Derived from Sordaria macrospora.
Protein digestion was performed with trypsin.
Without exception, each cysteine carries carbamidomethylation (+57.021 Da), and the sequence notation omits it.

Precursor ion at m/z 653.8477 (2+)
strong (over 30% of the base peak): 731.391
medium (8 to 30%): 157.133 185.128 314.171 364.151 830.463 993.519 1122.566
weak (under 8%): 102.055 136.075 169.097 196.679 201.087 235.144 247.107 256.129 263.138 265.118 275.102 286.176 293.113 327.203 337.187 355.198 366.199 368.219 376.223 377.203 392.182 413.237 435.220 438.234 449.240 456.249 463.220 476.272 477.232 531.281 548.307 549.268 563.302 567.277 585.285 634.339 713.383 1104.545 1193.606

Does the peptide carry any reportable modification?
The answer is no.

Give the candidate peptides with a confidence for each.
* IAEYVPASVTEK, probability 0.99

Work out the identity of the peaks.
- 102.055: imm. E
- 136.075: imm. Y
- 157.133: a2
- 169.097: int PA
- 185.128: b2
- 201.087: int AE
- 235.144: int YV-28
- 256.129: int PAS
- 263.138: int YV
- 265.118: int EY-28
- 275.102: int EY-18
- 286.176: a3
- 293.113: int EY
- 314.171: b3
- 355.198: int VPAS
- 364.151: int AEY
- 366.199: y7^2
- 377.203: y3
- 392.182: int EYV
- 449.240: a4
- 463.220: int AEYV
- 476.272: y4
- 477.232: b4
- 563.302: y5
- 585.285: int PASVTE
- 634.339: y6
- 713.383: y7-18
- 731.391: y7
- 830.463: y8
- 993.519: y9
- 1104.545: y10-18
- 1122.566: y10
- 1193.606: y11

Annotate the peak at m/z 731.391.
That peak, m/z 731.391, is y7: the last 7 residues (PASVTEK), charge 1+.

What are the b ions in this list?
b2, b3 and b4.

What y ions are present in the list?
y3, y4, y5, y6, y7, y8, y9, y10 and y11.